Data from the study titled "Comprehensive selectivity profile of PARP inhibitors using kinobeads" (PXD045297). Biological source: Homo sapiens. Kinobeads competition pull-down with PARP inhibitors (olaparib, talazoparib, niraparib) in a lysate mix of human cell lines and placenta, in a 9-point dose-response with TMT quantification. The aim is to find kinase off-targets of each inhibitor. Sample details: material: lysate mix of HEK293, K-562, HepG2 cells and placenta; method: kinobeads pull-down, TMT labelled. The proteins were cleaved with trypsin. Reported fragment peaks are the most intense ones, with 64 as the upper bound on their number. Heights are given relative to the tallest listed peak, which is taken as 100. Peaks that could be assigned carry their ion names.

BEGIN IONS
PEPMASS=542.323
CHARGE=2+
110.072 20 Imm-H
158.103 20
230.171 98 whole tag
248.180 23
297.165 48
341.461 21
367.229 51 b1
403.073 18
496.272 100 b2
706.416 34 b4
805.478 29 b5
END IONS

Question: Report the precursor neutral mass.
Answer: 1082.631 Da, calculated as (m/z − 1.00728) × 2.

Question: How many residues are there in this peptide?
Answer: A total of 7 residues.

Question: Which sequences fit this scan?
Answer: {"(tmt)-HEPLVLF": "secure, 98%"}

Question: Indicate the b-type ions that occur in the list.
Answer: b1, b2, b4 and b5.

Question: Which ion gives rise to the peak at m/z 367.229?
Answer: m/z 367.229 represents b1, namely the first residue (H), charge 1+.

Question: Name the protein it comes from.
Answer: Transcription intermediary factor 1-beta (TRIM28, Q13263), residues 214 to 220.

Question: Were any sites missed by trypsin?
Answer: There are none.